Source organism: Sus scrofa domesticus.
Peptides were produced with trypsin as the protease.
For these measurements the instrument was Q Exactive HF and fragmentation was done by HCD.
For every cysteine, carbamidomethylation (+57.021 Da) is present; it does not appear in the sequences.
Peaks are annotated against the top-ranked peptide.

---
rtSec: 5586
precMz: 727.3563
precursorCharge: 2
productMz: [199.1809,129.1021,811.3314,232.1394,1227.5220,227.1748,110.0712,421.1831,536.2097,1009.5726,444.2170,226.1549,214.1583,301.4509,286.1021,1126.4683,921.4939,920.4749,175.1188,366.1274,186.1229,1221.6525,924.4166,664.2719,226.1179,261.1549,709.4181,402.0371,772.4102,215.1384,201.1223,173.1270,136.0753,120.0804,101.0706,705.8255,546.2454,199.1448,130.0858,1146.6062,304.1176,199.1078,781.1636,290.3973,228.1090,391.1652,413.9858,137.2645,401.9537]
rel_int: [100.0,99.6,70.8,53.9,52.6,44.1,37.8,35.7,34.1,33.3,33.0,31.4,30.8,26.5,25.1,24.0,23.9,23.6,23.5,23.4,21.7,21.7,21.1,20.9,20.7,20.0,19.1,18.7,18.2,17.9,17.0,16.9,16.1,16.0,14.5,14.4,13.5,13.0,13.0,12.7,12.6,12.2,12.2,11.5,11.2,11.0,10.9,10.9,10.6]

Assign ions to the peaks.
y2+ +NK = 261.1549, y3+ +C = 421.1831, y4+ +D = 536.2097, y5+ +Q = 664.2719, y6+ +F = 811.3314, y7+ +I = 924.4166, y9+ +SD = 1126.4683, y10+ +T = 1227.5220, b2+ +IL = 227.1748, y1-H2O+ = 129.1021, y1-NH3+ = 130.0858, b7-H2O+ = 772.4102, a2+ = 199.1809, immonium Q = 101.0706, immonium F = 120.0804

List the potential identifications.
ILTSDIFQDCNK, firm

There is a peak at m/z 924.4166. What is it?
m/z 924.4166 = y7+; the last 7 residues (IFQDCNK), charge 1+.

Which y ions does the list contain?
y2, y3, y4, y5, y6, y7, y9 and y10.